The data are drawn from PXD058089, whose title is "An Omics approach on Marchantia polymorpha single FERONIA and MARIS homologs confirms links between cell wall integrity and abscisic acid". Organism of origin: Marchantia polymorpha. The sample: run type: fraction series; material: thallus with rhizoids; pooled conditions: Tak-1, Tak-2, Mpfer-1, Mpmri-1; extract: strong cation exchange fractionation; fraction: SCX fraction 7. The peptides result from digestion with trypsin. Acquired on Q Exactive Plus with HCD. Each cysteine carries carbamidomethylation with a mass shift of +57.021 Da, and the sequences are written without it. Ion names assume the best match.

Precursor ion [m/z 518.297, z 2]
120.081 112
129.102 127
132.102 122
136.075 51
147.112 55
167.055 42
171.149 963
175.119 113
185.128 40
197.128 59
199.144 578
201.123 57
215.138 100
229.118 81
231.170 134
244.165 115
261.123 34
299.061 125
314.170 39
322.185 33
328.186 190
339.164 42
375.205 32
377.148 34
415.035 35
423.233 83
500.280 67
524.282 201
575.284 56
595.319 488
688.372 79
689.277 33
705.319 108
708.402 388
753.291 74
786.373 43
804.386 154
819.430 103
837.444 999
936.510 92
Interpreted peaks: 175.119 y1+ +R, 322.185 y2+ +F, 423.233 y3+ +T, 524.282 y4+ +T, 595.319 y5+ +A, 708.402 y6+ +I, 837.444 y7+ +E, 936.510 y8+ +V, 199.144 b2+ +VV, 328.186 b3+ +E, 819.430 y7-H2O+, 171.149 a2+, 185.128 internal-IA, 201.123 internal-VE-CO, 229.118 internal-VE, 314.170 internal-EIA, 120.081 Imm-F
Top candidate: VVEIATTFR (high)
Modified residues: none
Calculated mass: 1034.5760 Da
Bond coverage: 8 of 8
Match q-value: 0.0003
Source protein: Glycoside hydrolase family 31 N-terminal domain-containing protein (Mp_6g12330, A0AAF6BR72)
Protein positions: 312-320
Protein's organism: Marchantia polymorpha
Observed mass: 1034.579 Da
Residues the ladder does not order: none